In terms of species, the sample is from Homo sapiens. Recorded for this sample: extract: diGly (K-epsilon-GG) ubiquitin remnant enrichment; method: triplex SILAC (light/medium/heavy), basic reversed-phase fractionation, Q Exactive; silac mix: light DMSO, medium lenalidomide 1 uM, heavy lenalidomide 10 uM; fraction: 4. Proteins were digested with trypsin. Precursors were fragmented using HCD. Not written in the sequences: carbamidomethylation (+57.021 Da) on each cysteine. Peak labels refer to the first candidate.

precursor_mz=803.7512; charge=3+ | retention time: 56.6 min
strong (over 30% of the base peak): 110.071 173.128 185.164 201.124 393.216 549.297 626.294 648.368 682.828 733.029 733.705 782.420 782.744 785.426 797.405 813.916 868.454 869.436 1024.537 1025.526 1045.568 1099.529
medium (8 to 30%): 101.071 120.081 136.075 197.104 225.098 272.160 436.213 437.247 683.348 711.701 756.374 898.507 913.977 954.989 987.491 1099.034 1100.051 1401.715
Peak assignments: 110.071 Imm-H, 120.081 Imm-F, 173.128 IS-CO internal, 185.164 a_2, 197.104 SH-CO internal, 201.124 IS internal, 225.098 SH internal, 393.216 y_7++, 436.213 y_4, 437.247 b_4, 549.297 y_5, 626.294 b_12++, 648.368 y_6, 682.828 b_13++, 733.029 y_20+++, 756.374 b_14++, 782.420 prec-CH4SO+++, 785.426 y_7, 898.507 y_8, 1045.568 y_9, 1099.034 y_20++, 1099.529 y_20++ M+1
Assignment: VISHM(+15.99)LSSHGGEIFLHVLSSSR
How sure: 0.90
Modified residues: oxidation on M5
Mass error: +2.0 ppm
Explained intensity: 62%
Backbone bonds with an ion: 9 of 21
Protein: Integrator complex subunit 13 (INTS13, Q9NVM9)
Location: 372-393
Organism: Homo sapiens
Neutral mass: 2408.232 Da